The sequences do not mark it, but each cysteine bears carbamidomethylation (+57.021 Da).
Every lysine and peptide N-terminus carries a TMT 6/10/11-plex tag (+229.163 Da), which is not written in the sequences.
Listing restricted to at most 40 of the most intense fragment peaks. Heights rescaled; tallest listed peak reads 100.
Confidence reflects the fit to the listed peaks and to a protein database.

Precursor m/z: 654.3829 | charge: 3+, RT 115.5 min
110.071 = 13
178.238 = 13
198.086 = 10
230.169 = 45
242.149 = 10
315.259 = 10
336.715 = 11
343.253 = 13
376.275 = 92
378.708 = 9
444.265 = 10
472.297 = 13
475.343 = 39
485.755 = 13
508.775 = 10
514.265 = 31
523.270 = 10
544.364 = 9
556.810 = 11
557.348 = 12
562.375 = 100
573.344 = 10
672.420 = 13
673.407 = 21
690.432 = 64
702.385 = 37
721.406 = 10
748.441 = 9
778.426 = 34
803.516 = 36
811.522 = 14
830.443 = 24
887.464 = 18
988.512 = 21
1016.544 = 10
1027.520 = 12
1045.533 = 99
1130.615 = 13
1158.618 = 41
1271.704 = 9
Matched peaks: 376.275: y1+, 475.343: y2+, 562.375: y3+, 690.432: y4+, 803.516: y5+, 343.253: b1+, 472.297: b2+, 573.344: b3+, 702.385: b4+, 830.443: b5+, 887.464: b6+, 988.512: b7+, 1045.533: b8+, 1158.618: b9+, 1271.704: b10+, 544.364: y3-H2O+, 672.420: y4-H2O+, 673.407: y4-NH3+, 336.715: y4-H2O++, 557.348: y9-H2O++, 1027.520: b8-H2O+, 315.259: a1+, 1130.615: a9+, 242.149: int. LQ, 230.169: intact tag
Sequence: IETEQGTGILQSVK (99%)
Modified residues: only the fixed ones | Calculated mass: 1960.1247 Da | Error: +1.1 ppm | Species: Felis catus | Precursor neutral mass: 1960.127 Da | Residues the ladder does not order: none

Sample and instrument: Taxonomy: Felis catus. Sample details: material: kidney cortex. Proteins were cut into peptides with trypsin. The instrument used was Orbitrap Fusion Lumos.